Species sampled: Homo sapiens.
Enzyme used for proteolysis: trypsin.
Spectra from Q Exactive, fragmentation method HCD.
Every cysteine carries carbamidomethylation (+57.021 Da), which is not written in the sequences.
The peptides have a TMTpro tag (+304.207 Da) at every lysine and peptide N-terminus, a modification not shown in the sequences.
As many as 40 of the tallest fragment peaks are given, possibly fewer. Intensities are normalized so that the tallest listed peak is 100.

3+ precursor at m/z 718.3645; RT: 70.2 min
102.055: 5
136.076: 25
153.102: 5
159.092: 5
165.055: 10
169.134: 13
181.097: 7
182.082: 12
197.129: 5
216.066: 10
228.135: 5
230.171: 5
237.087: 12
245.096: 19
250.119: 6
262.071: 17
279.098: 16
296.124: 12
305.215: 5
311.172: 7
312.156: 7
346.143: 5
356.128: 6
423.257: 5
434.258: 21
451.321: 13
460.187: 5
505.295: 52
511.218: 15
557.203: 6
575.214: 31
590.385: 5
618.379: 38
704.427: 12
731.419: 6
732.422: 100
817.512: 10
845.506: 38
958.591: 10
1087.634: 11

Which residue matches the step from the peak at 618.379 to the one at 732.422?
It works out to 114.043, which fits asparagine (N) (residue mass 114.043).

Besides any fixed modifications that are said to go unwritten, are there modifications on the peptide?
Yes. On the peptide: oxidation on M9.

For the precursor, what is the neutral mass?
Take the m/z, subtract 1.00728, multiply what remains by 3, and you get 2152.072 Da.

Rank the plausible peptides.
EAINLLEPM(ox)TNDPVNY, probable, 95%

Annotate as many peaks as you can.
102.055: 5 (E immonium)
136.076: 25 (Y immonium)
153.102: 5 (?)
159.092: 5 (?)
165.055: 10 (?)
169.134: 13 (int PV-CO)
181.097: 7 (?)
182.082: 12 (y1)
197.129: 5 (int PV)
216.066: 10 (?)
228.135: 5 (int IN)
230.171: 5 (?)
237.087: 12 (?)
245.096: 19 (int PM(ox))
250.119: 6 (?)
262.071: 17 (?)
279.098: 16 (y2-NH3)
296.124: 12 (y2)
305.215: 5 (cleaved tag)
311.172: 7 (int PVN)
312.156: 7 (int DPV)
346.143: 5 (int PM(ox)T)
356.128: 6 (?)
423.257: 5 (?)
434.258: 21 (b1)
451.321: 13 (?)
460.187: 5 (int PM(ox)TN)
505.295: 52 (b2)
511.218: 15 (?)
557.203: 6 (?)
575.214: 31 (int PM(ox)TND)
590.385: 5 (a3)
618.379: 38 (b3)
704.427: 12 (a4)
731.419: 6 (?)
732.422: 100 (b4)
817.512: 10 (a5)
845.506: 38 (b5)
958.591: 10 (b6)
1087.634: 11 (b7)